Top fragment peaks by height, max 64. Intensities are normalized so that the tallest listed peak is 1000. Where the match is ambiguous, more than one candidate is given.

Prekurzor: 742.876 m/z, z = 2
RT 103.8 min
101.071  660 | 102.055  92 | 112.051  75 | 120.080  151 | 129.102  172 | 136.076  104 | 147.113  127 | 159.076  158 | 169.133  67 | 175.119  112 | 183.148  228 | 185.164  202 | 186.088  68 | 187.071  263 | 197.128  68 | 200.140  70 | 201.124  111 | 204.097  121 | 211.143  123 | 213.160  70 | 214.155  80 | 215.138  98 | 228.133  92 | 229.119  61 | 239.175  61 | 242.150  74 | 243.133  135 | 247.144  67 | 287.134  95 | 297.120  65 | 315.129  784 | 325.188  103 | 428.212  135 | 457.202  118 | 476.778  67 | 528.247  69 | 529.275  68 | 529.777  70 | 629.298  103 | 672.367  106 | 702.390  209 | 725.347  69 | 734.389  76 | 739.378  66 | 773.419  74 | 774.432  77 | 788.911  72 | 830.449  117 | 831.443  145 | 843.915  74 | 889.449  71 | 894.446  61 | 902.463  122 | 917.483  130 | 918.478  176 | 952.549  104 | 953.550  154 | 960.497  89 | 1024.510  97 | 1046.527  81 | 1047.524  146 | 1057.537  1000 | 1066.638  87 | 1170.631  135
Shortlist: {"DAQLPAFITSYMK": "99%"}
Mods: none
Elemental formula: C68H105N15O20S
Theoretical neutral mass: 1483.7381 Da
Species: Bacteroides intestinalis
Identified fragments:
101.071  660 = imm(Q) | 102.055  92 = unassigned | 112.051  75 = unassigned | 120.080  151 = imm(F) | 129.102  172 = y1-H2O | 136.076  104 = imm(Y) | 147.113  127 = y1 | 159.076  158 = a2 | 169.133  67 = unassigned | 175.119  112 = unassigned | 183.148  228 = unassigned | 185.164  202 = unassigned | 186.088  68 = unassigned | 187.071  263 = b2 | 197.128  68 = unassigned | 200.140  70 = unassigned | 201.124  111 = unassigned | 204.097  121 = unassigned | 211.143  123 = unassigned | 213.160  70 = unassigned | 214.155  80 = unassigned | 215.138  98 = unassigned | 228.133  92 = unassigned | 229.119  61 = unassigned | 239.175  61 = unassigned | 242.150  74 = unassigned | 243.133  135 = unassigned | 247.144  67 = unassigned | 287.134  95 = a3 | 297.120  65 = b3-H2O | 315.129  784 = b3 | 325.188  103 = unassigned | 428.212  135 = b4 | 457.202  118 = unassigned | 476.778  67 = unassigned | 528.247  69 = y4 | 529.275  68 = y9²⁺ | 529.777  70 = y9²⁺ iso1 | 629.298  103 = y5 | 672.367  106 = unassigned | 702.390  209 = unassigned | 725.347  69 = y6-NH3 | 734.389  76 = unassigned | 739.378  66 = unassigned | 773.419  74 = unassigned | 774.432  77 = unassigned | 788.911  72 = unassigned | 830.449  117 = unassigned | 831.443  145 = unassigned | 843.915  74 = unassigned | 889.449  71 = y7 | 894.446  61 = unassigned | 902.463  122 = unassigned | 917.483  130 = unassigned | 918.478  176 = unassigned | 952.549  104 = unassigned | 953.550  154 = unassigned | 960.497  89 = y8 | 1024.510  97 = unassigned | 1046.527  81 = unassigned | 1047.524  146 = unassigned | 1057.537  1000 = y9 | 1066.638  87 = unassigned | 1170.631  135 = y10
Probably mixed in: IPASITLAQGLLESGAGQSALAR, charge 3, m/z 742.08; its peaks: y1 175.119, b2 211.143, y7 702.390, y9 830.449, y10 917.483, b10 952.549, y11 1046.527

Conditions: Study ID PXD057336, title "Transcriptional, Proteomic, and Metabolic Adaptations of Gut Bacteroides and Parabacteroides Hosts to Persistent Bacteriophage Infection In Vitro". Digestion: trypsin. Fragment spectra were generated by HCD and measured on Orbitrap Exploris 480.